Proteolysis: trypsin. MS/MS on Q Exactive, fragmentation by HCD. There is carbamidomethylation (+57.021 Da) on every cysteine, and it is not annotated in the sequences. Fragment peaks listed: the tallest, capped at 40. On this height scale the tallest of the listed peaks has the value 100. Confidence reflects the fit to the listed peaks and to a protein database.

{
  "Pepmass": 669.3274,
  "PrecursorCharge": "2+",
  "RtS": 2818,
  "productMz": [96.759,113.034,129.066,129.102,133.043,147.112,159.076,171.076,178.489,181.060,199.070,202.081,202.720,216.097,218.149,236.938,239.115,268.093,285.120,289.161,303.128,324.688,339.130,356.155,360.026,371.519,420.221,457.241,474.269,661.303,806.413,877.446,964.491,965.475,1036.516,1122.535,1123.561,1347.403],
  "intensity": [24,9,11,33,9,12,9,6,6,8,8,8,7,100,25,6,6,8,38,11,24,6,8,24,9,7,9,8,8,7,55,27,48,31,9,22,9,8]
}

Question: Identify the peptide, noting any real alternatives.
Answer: TNSASAGFQQQAK
Certainty: 99%

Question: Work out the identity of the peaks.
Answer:
- 216.097: b2
- 806.413: y7
- 964.491: y9
- 285.120: b3-H2O
- 129.102: y1-H2O
- 877.446: y8
- 218.149: y2
- 303.128: b3
- 356.155: b4-H2O
- 1122.535: y11
- 147.112: y1
- 129.066: internal AG
- 159.076: internal SA
- 202.081: internal NS
- 199.070: b2-NH3
- 457.241: y4-NH3
- 474.269: y4

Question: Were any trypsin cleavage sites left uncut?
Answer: Count: 0.